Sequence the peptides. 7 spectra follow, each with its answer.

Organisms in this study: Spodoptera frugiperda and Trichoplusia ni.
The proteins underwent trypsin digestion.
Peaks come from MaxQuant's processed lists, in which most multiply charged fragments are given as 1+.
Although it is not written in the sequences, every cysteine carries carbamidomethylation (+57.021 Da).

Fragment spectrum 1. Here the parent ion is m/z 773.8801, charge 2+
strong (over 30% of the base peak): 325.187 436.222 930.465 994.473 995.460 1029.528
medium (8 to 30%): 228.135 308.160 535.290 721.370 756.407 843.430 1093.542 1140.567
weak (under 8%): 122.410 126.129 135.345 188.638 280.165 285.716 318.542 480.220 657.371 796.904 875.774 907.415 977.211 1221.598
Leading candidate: EPVQVSADQLASM(ox)R
Certainty: probable
Error: -0.0 ppm
Protein: Carbonic anhydrase (LOC113497024, A0A7E5VVF0)
Protein positions: 215-228
Observed mass: 1545.746 Da
Marked peaks:
480.220: y4
721.370: y6
907.415: y8
994.473: y9
1093.542: y10
1221.598: y11
657.371: y6-CH4SO
930.465: y9-CH4SO
308.160: b3-H2O
436.222: b4-H2O
535.290: b5-H2O
325.187: int. PVQ

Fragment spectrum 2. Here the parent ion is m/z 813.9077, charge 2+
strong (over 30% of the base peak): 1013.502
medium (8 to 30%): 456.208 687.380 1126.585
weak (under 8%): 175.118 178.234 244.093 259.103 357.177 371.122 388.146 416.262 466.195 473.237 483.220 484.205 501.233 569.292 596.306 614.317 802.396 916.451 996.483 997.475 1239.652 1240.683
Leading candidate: SGNELLPNDAAELQR
Certainty: secure
Error: -0.0 ppm
Observed mass: 1625.801 Da
Marked peaks:
175.118: y1
416.262: y3
687.380: y6
802.396: y7
916.451: y8
1013.502: y9
1126.585: y10
1239.652: y11
259.103: b3
388.146: b4
501.233: b5
614.317: b6
996.483: y9-NH3
371.122: b4-NH3
483.220: b5-H2O
484.205: b5-NH3
596.306: b6-H2O
473.237: a5
244.093: int. NE
357.177: int. NEL

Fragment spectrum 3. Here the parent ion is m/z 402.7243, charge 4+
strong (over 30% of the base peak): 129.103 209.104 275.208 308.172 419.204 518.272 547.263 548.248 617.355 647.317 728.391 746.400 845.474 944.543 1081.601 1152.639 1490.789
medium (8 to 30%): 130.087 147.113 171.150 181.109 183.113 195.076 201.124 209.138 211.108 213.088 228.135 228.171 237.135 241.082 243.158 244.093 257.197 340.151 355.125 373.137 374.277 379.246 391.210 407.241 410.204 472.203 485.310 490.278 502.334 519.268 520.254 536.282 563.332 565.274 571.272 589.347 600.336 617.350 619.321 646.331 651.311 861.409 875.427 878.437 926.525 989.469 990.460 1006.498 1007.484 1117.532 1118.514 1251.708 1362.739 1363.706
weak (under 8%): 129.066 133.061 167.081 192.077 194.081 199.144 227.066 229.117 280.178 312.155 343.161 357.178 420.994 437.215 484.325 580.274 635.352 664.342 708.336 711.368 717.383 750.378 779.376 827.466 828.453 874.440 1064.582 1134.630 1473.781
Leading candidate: VQEVAHVVEDQVKK
Certainty: secure
Error: +0.1 ppm
Protein: Perilipin-4-like isoform X1 (LOC113502218, A0A7E5WFK9)
Protein positions: 35-48
Observed mass: 1606.868 Da
Marked peaks:
147.113: y1
275.208: y2
374.277: y3
502.334: y4
746.400: y6
845.474: y7
944.543: y8
1081.601: y9
1152.639: y10
1251.708: y11
228.135: b2
357.178: b3
664.342: b6
129.103: y1-H2O
130.087: y1-NH3
257.197: y2-H2O
484.325: y4-H2O
485.310: y4-NH3
243.158: y4-NH3++
600.336: y5-NH3
728.391: y6-H2O
827.466: y7-H2O
828.453: y7-NH3
926.525: y8-H2O
1064.582: y9-NH3
1134.630: y10-H2O
617.350: y11-H2O++
1362.739: y12-H2O
1490.789: y13-H2O
211.108: b2-NH3
340.151: b3-NH3
646.331: b6-H2O
647.317: b6-NH3
171.150: int. VV-CO
181.109: int. AH-CO
199.144: int. VV
201.124: int. EV-CO
209.104: int. AH
209.138: int. HV-CO
228.171: int. VK
229.117: int. EV
237.135: int. HV
244.093: int. DQ
308.172: int. VAH
343.161: int. DQV
355.125: int. EDQ-H2O
373.137: int. EDQ
407.241: int. VAHV
437.215: int. EVAH
472.203: int. VEDQ

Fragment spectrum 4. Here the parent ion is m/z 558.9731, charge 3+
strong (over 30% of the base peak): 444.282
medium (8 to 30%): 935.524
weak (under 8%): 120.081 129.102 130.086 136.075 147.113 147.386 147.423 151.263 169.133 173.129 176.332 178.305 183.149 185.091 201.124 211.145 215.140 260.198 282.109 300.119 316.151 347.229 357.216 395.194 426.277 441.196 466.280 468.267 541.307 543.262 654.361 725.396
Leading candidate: SLDLDPVPLATSPPPR
Certainty: probable
Error: -0.8 ppm
Protein: Palmitoyltransferase (LOC113506488, A0A7E5WXV6)
Protein positions: 350-365
Observed mass: 1673.897 Da
Marked peaks:
466.280: y4
654.361: y6
725.396: y7
935.524: y9
468.267: y9++
201.124: b2
316.151: b3
173.129: a2

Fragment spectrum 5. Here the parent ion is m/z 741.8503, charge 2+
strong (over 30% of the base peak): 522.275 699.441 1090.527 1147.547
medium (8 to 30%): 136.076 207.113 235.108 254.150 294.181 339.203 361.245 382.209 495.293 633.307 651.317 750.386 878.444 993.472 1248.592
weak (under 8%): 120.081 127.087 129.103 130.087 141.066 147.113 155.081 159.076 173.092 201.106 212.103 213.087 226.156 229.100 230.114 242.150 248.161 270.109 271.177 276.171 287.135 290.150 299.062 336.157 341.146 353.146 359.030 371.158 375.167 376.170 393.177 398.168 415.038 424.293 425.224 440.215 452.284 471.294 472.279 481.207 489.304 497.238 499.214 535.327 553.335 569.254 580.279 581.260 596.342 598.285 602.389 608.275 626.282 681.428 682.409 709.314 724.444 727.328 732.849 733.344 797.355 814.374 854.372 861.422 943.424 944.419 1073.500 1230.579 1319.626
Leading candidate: YATGPDQVEPMFK
Certainty: secure
Error: -0.0 ppm
Observed mass: 1481.686 Da
Marked peaks:
147.113: y1
294.181: y2
425.224: y3
522.275: y4
651.317: y5
750.386: y6
878.444: y7
993.472: y8
497.238: y8++
1090.527: y9
1147.547: y10
1248.592: y11
1319.626: y12
235.108: b2
336.157: b3
393.177: b4
129.103: y1-H2O
130.087: y1-NH3
276.171: y2-H2O
633.307: y5-H2O
861.422: y7-NH3
1073.500: y9-NH3
1230.579: y11-H2O
375.167: b4-H2O
814.374: b8-H2O
943.424: b9-H2O
207.113: a2
732.849: parent-H2O++
733.344: parent-NH3++
127.087: int. GP-CO
141.066: int. TG-H2O
155.081: int. GP
159.076: int. TG
173.092: int. AT
201.106: int. PM-CO
212.103: int. ATG-H2O
213.087: int. PD
229.100: int. PM
230.114: int. ATG
270.109: int. GPD
341.146: int. PDQ
371.158: int. TGPD
376.170: int. PMF
398.168: int. GPDQ
440.215: int. PDQV
569.254: int. PDQVE
120.081: imm. F
136.076: imm. Y

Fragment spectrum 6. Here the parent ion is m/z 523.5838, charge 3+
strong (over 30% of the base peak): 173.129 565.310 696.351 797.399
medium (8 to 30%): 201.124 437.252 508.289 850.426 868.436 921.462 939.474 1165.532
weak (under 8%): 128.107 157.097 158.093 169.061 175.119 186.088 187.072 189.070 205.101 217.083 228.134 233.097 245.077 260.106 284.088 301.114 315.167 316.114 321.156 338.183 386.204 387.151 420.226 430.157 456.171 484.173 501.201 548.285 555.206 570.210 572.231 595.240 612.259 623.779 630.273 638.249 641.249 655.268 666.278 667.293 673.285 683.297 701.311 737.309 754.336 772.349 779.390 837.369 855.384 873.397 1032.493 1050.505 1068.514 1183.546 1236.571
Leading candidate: SINADEAATMGAVYR
Certainty: secure
Error: -0.3 ppm
Observed mass: 1567.730 Da
Marked peaks:
175.119: y1
338.183: y2
437.252: y3
508.289: y4
565.310: y5
696.351: y6
797.399: y7
868.436: y8
939.474: y9
1068.514: y10
1183.546: y11
201.124: b2
315.167: b3
386.204: b4
630.273: b6
701.311: b7
772.349: b8
873.397: b9
158.093: y1-NH3
321.156: y2-NH3
420.226: y3-NH3
548.285: y5-NH3
779.390: y7-H2O
850.426: y8-H2O
921.462: y9-H2O
1050.505: y10-H2O
1165.532: y11-H2O
1236.571: y12-H2O
612.259: b6-H2O
683.297: b7-H2O
754.336: b8-H2O
855.384: b9-H2O
173.129: a2
186.088: int. NA
187.072: int. AD
189.070: int. MG
205.101: int. TM-CO
217.083: int. DE-CO
228.134: int. IN
233.097: int. TM
245.077: int. DE
260.106: int. MGA
301.114: int. NAD
316.114: int. ADE
387.151: int. ADEA
430.157: int. NADE

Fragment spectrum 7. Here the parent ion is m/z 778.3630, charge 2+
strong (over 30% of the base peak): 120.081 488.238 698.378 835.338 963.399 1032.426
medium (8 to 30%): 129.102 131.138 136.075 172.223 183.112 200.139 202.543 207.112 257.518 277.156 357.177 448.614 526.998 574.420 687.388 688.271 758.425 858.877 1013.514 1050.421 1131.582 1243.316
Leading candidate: THGNDYFQSFNLL
Certainty: probable
Error: +0.7 ppm
Observed mass: 1554.711 Da
Marked peaks:
688.271: b6
835.338: b7
963.399: b8
1050.421: b9
1013.514: y8-H2O
1032.426: b9-H2O
120.081: imm. F
136.075: imm. Y